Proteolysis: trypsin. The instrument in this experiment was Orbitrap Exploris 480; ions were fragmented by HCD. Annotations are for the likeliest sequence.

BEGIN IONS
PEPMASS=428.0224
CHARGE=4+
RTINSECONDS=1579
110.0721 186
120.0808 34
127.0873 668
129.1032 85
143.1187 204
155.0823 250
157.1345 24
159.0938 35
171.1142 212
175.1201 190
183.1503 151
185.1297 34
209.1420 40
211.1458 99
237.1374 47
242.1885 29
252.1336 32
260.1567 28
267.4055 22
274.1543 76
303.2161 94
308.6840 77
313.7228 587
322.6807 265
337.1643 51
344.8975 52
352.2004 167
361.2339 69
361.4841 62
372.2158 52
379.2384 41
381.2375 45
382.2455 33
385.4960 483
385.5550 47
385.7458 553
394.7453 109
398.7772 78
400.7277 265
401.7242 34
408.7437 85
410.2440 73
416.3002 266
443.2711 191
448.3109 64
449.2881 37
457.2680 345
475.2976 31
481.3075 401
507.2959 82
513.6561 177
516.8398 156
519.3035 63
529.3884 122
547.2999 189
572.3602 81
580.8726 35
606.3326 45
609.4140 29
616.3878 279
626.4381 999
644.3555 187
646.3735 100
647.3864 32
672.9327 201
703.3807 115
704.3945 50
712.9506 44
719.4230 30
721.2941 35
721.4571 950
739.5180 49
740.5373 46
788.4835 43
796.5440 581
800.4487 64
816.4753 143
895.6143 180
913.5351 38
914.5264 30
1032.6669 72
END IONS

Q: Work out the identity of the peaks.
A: [(175.1201, "y1 +R"), (303.2161, "y2 +K"), (416.3002, "y3 +L"), (529.3884, "y4 +L"), (626.4381, "y5 +P"), (313.7228, "y5++"), (739.5180, "y6 +I"), (796.5440, "y7 +G"), (398.7772, "y7++"), (895.6143, "y8 +V"), (448.3109, "y8++"), (1032.6669, "y9 +H"), (516.8398, "y9++"), (344.8975, "y9+++"), (580.8726, "y10++ +Q"), (616.3878, "y11++ +A"), (672.9327, "y12++ +L"), (721.4571, "y13++ +P"), (481.3075, "y13+++"), (361.2339, "y13++++"), (513.6561, "y14+++ +P"), (385.4960, "y14++++"), (171.1142, "b2 +LG"), (913.5351, "b9"), (457.2680, "b9++"), (647.3864, "b13++"), (609.4140, "y5-NH3"), (572.3602, "y10-NH3++"), (712.9506, "y13-NH3++"), (143.1187, "a2"), (127.0873, "int. GP-CO"), (155.0823, "int. GP"), (157.1345, "int. LA-CO"), (183.1503, "int. PL-CO"), (185.1297, "int. LA"), (209.1420, "int. HV-CO"), (211.1458, "int. PL"), (237.1374, "int. HV"), (242.1885, "int. LK"), (252.1336, "int. GPP"), (337.1643, "int. AQH"), (379.2384, "int. PPLA"), (410.2440, "int. PLAQ"), (507.2959, "int. PPLAQ"), (547.2999, "int. PLAQH"), (644.3555, "int. PPLAQH"), (646.3735, "int. PLAQHV"), (110.0721, "imm H"), (361.4841, "y13++++ isotope"), (385.7458, "y14++++ isotope")]

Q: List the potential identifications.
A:
#1 LGPPLAQHVGIPLLKR | high